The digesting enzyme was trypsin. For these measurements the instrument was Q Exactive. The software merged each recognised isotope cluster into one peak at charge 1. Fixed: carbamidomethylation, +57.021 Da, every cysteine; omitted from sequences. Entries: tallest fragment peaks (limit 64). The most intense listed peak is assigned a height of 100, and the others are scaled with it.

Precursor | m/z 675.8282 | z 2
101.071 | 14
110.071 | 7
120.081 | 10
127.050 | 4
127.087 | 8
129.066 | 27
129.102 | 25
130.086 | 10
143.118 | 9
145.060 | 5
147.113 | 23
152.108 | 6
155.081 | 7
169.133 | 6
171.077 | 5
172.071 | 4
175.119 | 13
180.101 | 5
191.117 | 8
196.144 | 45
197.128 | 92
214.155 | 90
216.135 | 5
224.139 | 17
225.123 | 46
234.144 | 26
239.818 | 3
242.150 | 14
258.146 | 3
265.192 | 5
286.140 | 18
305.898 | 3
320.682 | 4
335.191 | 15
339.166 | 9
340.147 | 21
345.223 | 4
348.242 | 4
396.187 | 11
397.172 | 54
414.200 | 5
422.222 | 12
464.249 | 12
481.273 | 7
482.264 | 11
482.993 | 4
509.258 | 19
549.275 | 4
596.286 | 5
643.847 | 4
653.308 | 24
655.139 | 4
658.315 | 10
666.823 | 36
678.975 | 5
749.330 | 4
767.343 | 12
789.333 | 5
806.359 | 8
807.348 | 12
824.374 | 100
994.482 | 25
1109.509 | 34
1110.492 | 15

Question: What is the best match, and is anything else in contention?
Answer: QIDGLGNGSSSTSK
Est. probability: 0.99

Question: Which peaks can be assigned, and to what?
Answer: 147.113: y1+ | 234.144: y2+ | 335.191: y3+ | 422.222: y4+ | 509.258: y5+ | 596.286: y6+ | 653.308: y7+ | 767.343: y8+ | 824.374: y9+ | 994.482: y11+ | 1109.509: y12+ | 242.150: b2+ | 414.200: b4+ | 129.102: y1-H2O+ | 130.086: y1-NH3+ | 216.135: y2-H2O+ | 749.330: y8-H2O+ | 806.359: y9-H2O+ | 807.348: y9-NH3+ | 224.139: b2-H2O+ | 225.123: b2-NH3+ | 339.166: b3-H2O+ | 340.147: b3-NH3+ | 396.187: b4-H2O+ | 397.172: b4-NH3+ | 101.071: a1+ | 214.155: a2+ | 666.823: p-H2O++ | 127.050: GS-H2O internal | 145.060: GS internal | 172.071: GN internal | 286.140: IDG internal